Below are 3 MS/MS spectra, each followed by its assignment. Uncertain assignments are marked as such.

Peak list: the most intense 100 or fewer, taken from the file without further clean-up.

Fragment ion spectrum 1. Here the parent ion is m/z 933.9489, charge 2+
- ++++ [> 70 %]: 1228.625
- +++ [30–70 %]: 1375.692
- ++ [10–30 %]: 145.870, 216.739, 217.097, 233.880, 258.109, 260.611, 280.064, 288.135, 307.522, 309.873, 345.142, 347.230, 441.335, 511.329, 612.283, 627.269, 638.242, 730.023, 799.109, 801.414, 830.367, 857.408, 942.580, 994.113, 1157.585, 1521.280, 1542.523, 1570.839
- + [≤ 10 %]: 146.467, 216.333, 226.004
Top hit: FSADAFADQLYQYVTK (probable, 90%)
Formula: C87H123N19O27
Peak identities: 217.097 -> b2-H2O | 258.109 -> ADA internal | 288.135 -> b3-H2O | 345.142 -> SADA internal | 347.230 -> y3 | 801.414 -> y6 | 1157.585 -> y9 | 1228.625 -> y10 | 1375.692 -> y11

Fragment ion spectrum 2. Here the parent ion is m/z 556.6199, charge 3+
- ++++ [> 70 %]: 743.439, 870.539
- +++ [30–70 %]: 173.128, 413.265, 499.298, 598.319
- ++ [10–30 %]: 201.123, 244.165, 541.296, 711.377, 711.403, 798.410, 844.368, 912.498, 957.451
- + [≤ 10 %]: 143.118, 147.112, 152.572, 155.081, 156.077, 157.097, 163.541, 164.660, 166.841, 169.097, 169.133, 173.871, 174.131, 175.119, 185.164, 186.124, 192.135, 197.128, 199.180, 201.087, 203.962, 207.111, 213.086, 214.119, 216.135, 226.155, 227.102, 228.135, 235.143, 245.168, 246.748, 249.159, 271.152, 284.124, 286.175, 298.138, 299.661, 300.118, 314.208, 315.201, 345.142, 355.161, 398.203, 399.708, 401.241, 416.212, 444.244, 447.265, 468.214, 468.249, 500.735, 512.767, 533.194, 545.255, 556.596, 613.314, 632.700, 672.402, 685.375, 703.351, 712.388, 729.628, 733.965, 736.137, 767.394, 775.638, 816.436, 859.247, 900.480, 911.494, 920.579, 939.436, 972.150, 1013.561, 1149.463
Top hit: SKAEEPSDLIGPEAPK (confident, 99%)
Formula: C72H118N18O27
Peak identities: 147.112 -> y1 | 216.135 -> b2 | 226.155 -> y2-H2O | 244.165 -> y2 | 245.168 -> y2 M+1 | 271.152 -> y5++ | 284.124 -> GPE internal | 298.138 -> PEA internal | 299.661 -> y6++ | 300.118 -> PSD internal | 315.201 -> y3 | 355.161 -> GPEA internal | 398.203 -> b4-H2O | 416.212 -> b4 | 444.244 -> y4 | 541.296 -> y5 | 545.255 -> b5 | 598.319 -> y6 | 711.403 -> y7 | 844.368 -> b8 | 939.436 -> b9-H2O | 957.451 -> b9

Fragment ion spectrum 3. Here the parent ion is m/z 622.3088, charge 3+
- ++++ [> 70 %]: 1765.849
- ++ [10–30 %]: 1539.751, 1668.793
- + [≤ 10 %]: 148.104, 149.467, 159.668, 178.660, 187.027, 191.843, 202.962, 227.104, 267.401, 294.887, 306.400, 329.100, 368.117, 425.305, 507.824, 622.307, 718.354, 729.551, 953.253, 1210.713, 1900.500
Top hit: VPESQEGSGQRPGQPSPK (possible, 60%)
Peak identities: 227.104 -> PE internal | 622.307 -> p+++ | 718.354 -> y14-NH3++ | 1539.751 -> y15 | 1668.793 -> y16 | 1765.849 -> y17

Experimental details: organism=Mus musculus. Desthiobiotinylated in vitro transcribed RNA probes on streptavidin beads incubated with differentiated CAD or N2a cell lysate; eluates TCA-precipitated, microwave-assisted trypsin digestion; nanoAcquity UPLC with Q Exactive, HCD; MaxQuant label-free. Digestion was done with trypsin. The instrument in this experiment was Q Exactive HF. The peak lists were processed by MaxQuant, which moves fragments of known charge to their 1+ m/z.